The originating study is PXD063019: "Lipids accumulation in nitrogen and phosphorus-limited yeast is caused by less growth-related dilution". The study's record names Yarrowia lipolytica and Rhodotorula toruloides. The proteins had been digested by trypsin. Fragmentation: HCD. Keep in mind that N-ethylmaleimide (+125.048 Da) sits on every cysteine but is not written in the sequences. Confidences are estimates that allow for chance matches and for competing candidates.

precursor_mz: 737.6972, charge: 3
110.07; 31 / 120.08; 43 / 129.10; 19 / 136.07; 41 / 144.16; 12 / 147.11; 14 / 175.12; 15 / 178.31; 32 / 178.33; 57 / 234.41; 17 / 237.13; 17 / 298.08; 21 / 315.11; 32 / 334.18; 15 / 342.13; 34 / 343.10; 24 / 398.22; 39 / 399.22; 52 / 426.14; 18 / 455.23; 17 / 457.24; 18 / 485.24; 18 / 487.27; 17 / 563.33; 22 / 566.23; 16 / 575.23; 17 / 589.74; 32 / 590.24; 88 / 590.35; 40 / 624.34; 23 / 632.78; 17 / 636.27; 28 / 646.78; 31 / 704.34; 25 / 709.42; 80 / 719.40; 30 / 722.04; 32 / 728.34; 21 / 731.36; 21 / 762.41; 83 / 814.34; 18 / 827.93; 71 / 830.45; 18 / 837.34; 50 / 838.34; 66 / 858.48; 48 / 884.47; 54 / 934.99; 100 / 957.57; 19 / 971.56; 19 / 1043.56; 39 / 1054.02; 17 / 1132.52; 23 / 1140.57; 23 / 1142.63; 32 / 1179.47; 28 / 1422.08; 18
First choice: NCTIMPFHVGATFLVHNGK (prob. 90%)
Mass error: -3.0 ppm
Explained intensity: 34%
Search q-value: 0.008
Peak identities: 110.07 (imm(H)) | 120.08 (imm(F)) | 129.10 (y1-H2O) | 147.11 (y1) | 315.11 (a2) | 343.10 (b2) | 399.22 (y7-NH3++) | 426.14 (b3-H2O) | 455.23 (y4) | 762.41 (y14++) | 827.93 (y15++) | 884.47 (y16++) | 934.99 (y17++) | 1043.56 (y10) | 1142.63 (y11)